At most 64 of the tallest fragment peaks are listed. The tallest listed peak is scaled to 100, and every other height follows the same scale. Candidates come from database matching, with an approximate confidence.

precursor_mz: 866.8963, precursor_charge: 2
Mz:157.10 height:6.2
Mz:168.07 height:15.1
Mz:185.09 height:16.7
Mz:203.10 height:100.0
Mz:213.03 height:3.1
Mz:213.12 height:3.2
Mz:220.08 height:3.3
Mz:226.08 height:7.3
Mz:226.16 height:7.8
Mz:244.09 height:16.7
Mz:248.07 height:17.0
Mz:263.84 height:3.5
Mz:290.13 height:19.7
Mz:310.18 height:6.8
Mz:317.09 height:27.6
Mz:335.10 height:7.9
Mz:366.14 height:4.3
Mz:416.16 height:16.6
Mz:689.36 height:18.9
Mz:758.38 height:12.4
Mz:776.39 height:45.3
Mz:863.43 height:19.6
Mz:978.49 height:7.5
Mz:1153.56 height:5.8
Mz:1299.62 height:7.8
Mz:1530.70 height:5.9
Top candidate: SC[Carbamidomethyl]SVFSSPKTTGGFSPS
Reliability: probable, 90%
Mass error: +0.4 ppm
Neutral mass: 1731.778 Da
Stretches of unproven order: S1-C2, F5-S7, P8-F14, P16-S17
Peak assignments: 203.10 -> y2+, 290.13 -> y3+, 978.49 -> y10+, 1299.62 -> y13+, 248.07 -> b2+, 335.10 -> b3+, 1530.70 -> b15+, 185.09 -> y2-H2O+, 863.43 -> y9-H2O+, 317.09 -> b3-H2O+, 416.16 -> b4-H2O+, 220.08 -> a2+, 226.16 -> internal PK

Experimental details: Proteolytic digestion was not part of the sample preparation. Source instrument: Q Exactive.